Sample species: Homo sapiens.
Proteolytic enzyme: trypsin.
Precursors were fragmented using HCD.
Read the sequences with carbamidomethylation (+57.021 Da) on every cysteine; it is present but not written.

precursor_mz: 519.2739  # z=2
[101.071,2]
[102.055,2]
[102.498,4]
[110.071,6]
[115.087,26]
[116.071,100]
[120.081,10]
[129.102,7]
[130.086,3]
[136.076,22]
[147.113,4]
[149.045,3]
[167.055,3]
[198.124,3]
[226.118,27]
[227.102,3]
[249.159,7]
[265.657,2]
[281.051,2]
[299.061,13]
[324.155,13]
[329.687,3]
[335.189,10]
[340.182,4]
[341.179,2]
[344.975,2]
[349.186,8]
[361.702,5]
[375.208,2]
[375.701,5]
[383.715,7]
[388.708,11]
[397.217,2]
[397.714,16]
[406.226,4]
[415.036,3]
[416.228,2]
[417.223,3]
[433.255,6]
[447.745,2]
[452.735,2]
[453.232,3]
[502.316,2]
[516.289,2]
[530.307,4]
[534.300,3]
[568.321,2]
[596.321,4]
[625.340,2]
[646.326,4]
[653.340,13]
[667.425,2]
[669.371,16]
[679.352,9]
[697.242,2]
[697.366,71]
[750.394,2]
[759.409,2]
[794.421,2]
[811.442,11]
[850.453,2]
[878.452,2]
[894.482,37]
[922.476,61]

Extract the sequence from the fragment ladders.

The precursor appears at m/z 519.2739 with charge 2+; its neutral mass is 1036.533 Da.

b series, N-terminal residue first, counted from a proton (1.007):
b? 433.255: +432.248 = a gap, not read here
b? 596.321: +163.066 = Y
b? 697.366: +101.045 = T
b? 794.421: +97.055 = P
b? 922.476: +128.055 = Q
Subtracting water and the last b ion from MH+: 97.05 = P

The steps fix <432.248>YTPQP, where a mass stands for residues that they leave open.

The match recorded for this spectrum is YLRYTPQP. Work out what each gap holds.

432.248 = YLR (calculated 432.249)
Total: 1036.534 Da calculated, 1036.533 Da from the precursor.

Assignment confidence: very strong, 98%
Fragment matches: 101.07 [imm(Q)], 116.07 [y1], 136.08 [imm(Y)], 226.12 [y2-H2O], 227.10 [y2-NH3], 249.16 [a2], 324.16 [y3-NH3], 340.18 [b5-H2O²⁺], 341.18 [y3], 349.19 [b5²⁺], 388.71 [b6-H2O²⁺], 397.71 [b6²⁺], 416.23 [b3-NH3], 433.26 [b3], 452.74 [b7-H2O²⁺], 453.23 [b7-NH3²⁺], 534.30 [int LRYT], 568.32 [a4], 596.32 [b4], 669.37 [a5], 679.35 [b5-H2O], 697.37 [b5], 794.42 [b6], 894.48 [a7], 922.48 [b7]